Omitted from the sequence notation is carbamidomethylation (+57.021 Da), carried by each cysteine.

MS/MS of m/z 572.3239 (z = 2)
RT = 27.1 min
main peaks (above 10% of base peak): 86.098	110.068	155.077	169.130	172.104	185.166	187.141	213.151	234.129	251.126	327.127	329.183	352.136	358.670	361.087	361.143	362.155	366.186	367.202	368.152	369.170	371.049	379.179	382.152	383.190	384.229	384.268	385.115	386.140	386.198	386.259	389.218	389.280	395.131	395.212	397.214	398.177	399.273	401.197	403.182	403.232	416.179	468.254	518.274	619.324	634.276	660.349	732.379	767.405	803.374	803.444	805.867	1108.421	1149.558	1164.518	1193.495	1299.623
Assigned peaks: y4 403.232; y5 518.274; y6 619.324; y7 732.379; y8 803.444; b2 213.151; y4-NH3 386.198; y5-NH3^2+ 251.126; a2 185.166; internal TDQA 416.179; Imm-L/I 86.098
Proposed peptides:
  LVQALTDQAGK, firm
Modifications: none; Chemical formula: C49H86N14O17; Matched intensity: 36%; Bonds covered: 6 of 10; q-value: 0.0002; Precursor neutral mass: 1142.633 Da

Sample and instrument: For digestion, trypsin was used.